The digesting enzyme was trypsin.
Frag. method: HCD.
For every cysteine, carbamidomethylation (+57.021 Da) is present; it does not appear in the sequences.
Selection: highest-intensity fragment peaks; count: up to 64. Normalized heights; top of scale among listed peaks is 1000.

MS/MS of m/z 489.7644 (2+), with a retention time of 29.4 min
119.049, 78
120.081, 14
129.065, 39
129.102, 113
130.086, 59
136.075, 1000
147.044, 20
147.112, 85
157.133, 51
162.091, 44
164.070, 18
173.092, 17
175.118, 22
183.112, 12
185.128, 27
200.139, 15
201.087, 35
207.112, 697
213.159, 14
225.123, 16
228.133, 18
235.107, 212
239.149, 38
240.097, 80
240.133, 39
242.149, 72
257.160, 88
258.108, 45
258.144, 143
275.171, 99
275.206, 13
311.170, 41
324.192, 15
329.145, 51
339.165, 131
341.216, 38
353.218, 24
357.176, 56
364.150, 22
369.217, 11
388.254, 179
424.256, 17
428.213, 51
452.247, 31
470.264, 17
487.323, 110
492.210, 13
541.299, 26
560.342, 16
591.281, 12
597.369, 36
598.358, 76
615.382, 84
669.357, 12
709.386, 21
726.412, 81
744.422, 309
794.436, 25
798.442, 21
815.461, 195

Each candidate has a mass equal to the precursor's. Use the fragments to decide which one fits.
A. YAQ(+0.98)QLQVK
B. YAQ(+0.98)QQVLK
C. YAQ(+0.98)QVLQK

C fits best.

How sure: 0.99
Labelled peaks: 129.102 (y1-H2O), 130.086 (y1-NH3), 136.075 (imm(Y)), 147.112 (y1), 173.092 (int. AQ(+0.98)-CO), 200.139 (int. QV-CO), 201.087 (int. AQ(+0.98)), 207.112 (a2), 213.159 (int. VL), 228.133 (int. QV), 235.107 (b2), 242.149 (int. LQ), 257.160 (y2-H2O), 258.108 (int. Q(+0.98)Q), 258.144 (y2-NH3), 275.171 (y2), 329.145 (int. AQ(+0.98)Q), 341.216 (int. QVL), 357.176 (int. Q(+0.98)QV), 364.150 (b3), 388.254 (y3), 428.213 (int. AQ(+0.98)QV), 487.323 (y4), 492.210 (b4), 591.281 (b5), 598.358 (y5-NH3), 615.382 (y5), 744.422 (y6), 815.461 (y7)